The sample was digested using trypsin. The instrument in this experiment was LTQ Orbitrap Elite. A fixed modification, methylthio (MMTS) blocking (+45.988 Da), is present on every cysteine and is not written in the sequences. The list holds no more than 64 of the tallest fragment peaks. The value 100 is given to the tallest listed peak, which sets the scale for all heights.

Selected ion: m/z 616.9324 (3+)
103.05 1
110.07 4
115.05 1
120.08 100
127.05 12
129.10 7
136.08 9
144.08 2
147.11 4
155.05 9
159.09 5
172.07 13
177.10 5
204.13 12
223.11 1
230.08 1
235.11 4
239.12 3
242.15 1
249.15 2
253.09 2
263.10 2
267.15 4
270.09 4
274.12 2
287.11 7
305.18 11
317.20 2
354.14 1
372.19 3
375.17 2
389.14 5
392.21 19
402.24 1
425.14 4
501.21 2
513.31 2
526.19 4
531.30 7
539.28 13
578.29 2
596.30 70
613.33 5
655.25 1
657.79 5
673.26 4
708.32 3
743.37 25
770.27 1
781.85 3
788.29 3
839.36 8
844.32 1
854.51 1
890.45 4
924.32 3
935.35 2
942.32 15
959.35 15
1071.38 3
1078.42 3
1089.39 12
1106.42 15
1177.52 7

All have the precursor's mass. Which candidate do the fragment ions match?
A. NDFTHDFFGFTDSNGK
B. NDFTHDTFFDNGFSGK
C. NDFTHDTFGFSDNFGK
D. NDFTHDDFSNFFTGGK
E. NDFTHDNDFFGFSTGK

E
Looking at matched b and y ions, we get 2 for A, 2 for B, 2 for C, 2 for D and 12 for E.

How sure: very strong, 99%
Interpreted peaks: 120.08 is immonium F | 596.30 is y6+ | 743.37 is y7+ | 392.21 is y4+ | 959.35 is b8+ | 1106.42 is b9+ | 942.32 is b8-NH3+ | 539.28 is y5+ | 204.13 is y2+ | 1089.39 is b9-NH3+ | 305.18 is y3+ | 129.10 is y1-H2O+ | 890.45 is y8+ | 235.11 is internal-FS | 110.07 is immonium H | 1078.42 is a9+ | 372.19 is y7++ | 578.29 is y6-H2O+ | 501.21 is internal-DFTH | 263.10 is internal-DF | 253.09 is internal-HD | 230.08 is b2+ | 844.32 is b7+ | 354.14 is internal-THD